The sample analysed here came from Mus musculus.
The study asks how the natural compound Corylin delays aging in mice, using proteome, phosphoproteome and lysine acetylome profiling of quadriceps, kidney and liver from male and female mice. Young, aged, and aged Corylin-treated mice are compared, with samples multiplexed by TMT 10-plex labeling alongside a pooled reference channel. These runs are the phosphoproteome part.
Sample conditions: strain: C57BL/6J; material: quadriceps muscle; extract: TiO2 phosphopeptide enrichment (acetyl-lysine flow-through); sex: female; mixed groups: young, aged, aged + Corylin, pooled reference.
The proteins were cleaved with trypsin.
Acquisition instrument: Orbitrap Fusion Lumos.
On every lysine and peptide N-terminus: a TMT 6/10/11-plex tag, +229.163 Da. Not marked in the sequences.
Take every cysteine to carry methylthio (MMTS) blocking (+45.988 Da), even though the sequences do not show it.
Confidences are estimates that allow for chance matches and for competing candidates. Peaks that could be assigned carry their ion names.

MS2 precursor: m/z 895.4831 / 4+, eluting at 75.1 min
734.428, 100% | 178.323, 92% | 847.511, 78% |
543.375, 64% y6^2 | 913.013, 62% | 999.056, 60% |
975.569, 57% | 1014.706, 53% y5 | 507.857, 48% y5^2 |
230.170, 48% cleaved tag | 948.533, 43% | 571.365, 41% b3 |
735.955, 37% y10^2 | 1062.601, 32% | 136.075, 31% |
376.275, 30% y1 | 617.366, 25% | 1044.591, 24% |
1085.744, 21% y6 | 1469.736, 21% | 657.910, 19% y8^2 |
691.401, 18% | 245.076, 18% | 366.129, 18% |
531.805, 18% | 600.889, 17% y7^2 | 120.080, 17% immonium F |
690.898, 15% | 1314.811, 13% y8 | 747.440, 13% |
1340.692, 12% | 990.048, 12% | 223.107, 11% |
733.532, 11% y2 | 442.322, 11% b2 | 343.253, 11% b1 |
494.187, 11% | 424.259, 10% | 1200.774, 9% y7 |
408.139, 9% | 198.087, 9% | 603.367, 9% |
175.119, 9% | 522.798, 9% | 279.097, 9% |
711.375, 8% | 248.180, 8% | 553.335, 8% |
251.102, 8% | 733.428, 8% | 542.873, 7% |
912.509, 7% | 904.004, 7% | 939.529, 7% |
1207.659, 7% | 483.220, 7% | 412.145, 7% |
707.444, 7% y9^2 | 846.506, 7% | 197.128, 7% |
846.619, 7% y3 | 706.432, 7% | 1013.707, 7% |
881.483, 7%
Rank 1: IVENLQSFNEITAM[+15.9949]TGDGVNDAPALKK
Match probability: 90%
Mods: oxidation on M14 | Chemical formula: C148[13C]12H263N36[15N]3O50S | Monoisotopic mass: 3577.9270 Da | From protein: Sarcoplasmic/endoplasmic reticulum calcium ATPase 3 (Atp2a3, Q64518) | Position in protein: 687-713 | Organism: Mus musculus